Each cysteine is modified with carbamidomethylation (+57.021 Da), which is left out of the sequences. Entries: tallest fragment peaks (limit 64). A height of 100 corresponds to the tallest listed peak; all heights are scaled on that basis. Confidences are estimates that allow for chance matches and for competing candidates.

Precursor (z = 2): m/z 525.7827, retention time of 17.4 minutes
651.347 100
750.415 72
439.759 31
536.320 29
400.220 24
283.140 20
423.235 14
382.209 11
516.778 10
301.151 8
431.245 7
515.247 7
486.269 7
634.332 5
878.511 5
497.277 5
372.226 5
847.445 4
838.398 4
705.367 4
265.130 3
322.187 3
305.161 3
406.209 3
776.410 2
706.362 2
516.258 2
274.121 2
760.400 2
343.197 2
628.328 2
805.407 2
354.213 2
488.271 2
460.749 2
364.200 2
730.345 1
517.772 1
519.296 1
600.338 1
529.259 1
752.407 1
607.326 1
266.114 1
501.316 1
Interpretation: GDKVDITFR
P(correct): 0.99
Modified residues: none | Molecular formula: C46H75N13O15 | Precursor mass error: +0.3 ppm | Cleavages seen: 7 of 8 | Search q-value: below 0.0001 | Taxon: Myxococcus xanthus | Stretches of unproven order: F8-R9
Annotated peaks: 283.140 (b3-H2O), 301.151 (b3), 305.161 (y2-NH3), 322.187 (y2), 343.197 (int. DKV), 372.226 (a4), 382.209 (b4-H2O), 400.220 (b4), 406.209 (y3-NH3), 423.235 (y3), 431.245 (y7-NH3++), 439.759 (y7++), 488.271 (y8-H2O++), 497.277 (y8++), 515.247 (b5), 516.778 (parent-H2O++), 519.296 (y4-NH3), 536.320 (y4), 600.338 (a6), 628.328 (b6), 651.347 (y5), 750.415 (y6), 878.511 (y7)

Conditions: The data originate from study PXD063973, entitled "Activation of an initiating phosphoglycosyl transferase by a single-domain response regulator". Sample origin: Myxococcus xanthus DK 1622. Sample details: strain: DK1622 background; material: cells. Proteolysis was carried out with trypsin. Which instrument and fragmentation? Orbitrap Exploris 480 and HCD.